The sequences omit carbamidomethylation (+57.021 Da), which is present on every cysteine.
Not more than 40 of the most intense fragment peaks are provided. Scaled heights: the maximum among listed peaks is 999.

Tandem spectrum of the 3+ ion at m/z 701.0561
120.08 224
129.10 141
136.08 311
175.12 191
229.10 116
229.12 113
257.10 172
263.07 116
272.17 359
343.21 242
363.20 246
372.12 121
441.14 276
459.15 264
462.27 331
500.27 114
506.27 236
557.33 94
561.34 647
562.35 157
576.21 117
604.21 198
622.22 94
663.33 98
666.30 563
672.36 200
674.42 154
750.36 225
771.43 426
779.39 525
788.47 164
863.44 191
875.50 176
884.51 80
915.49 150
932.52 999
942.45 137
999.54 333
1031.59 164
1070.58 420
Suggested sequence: KVESIDVLDAVGSNIVVSTR (near certain, 99%)
Modifications: none
Elemental formula: C90H157N25O32
Calculated mass: 2100.1426 Da
From protein: NADH-ubiquinone oxidoreductase 75 kDa subunit, mitochondrial (NDUFS1, A0A8V1AA37)
Taxon: Gallus gallus
Annotation: y_1 175.12 | y_3 363.20 | y_4 462.27 | b_9++ 500.27 | b_5 557.33 | y_5 561.34 | b_6 672.36 | y_6 674.42 | b_7 771.43 | y_7 788.47 | y_8 875.50 | b_8 884.51 | y_9-NH3 915.49 | y_9 932.52 | b_9 999.54 | y_10 1031.59 | b_10 1070.58

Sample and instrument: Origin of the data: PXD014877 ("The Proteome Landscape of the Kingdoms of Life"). Conditions of this sample: organism: Gallus gallus; fraction: high-pH fraction 7. Protease: trypsin. Spectra were acquired by HCD fragmentation; the instrument was Q Exactive.